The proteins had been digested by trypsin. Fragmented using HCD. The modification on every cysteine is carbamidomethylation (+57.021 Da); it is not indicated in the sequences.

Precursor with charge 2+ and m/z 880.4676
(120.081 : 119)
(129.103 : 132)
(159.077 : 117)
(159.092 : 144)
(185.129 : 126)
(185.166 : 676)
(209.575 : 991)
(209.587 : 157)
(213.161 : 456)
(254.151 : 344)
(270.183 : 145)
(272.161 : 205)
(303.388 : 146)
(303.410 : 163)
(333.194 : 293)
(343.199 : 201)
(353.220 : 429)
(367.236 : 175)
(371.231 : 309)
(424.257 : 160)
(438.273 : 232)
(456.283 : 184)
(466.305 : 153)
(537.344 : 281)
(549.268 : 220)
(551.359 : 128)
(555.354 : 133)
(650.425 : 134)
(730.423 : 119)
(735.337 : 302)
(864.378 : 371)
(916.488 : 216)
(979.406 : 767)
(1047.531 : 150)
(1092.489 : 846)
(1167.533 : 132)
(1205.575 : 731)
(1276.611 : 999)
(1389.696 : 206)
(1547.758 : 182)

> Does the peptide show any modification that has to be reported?
Nope.

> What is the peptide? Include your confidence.
VLGTIALIDEGETDWK 99%

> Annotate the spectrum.
333.19 is y2, 549.27 is y4, 735.34 is y6, 864.38 is y7, 979.41 is y8, 1092.49 is y9, 1205.58 is y10, 1276.61 is y11, 1389.70 is y12, 1547.76 is y14, 213.16 is b2, 270.18 is b3, 371.23 is b4, 555.35 is b6, 129.10 is y1-18, 353.22 is b4-18, 466.31 is b5-18, 537.34 is b6-18, 650.43 is b7-18, 185.17 is a2, 159.08 is int GT, 185.13 is int IA, 254.15 is int LGT-18, 272.16 is int LGT, 343.20 is int GTIA, 159.09 is imm. W

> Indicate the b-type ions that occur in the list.
b2, b3, b4 and b6.

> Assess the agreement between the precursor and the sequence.
The m/z should be 880.4593 in theory, so the error is +9.5 ppm.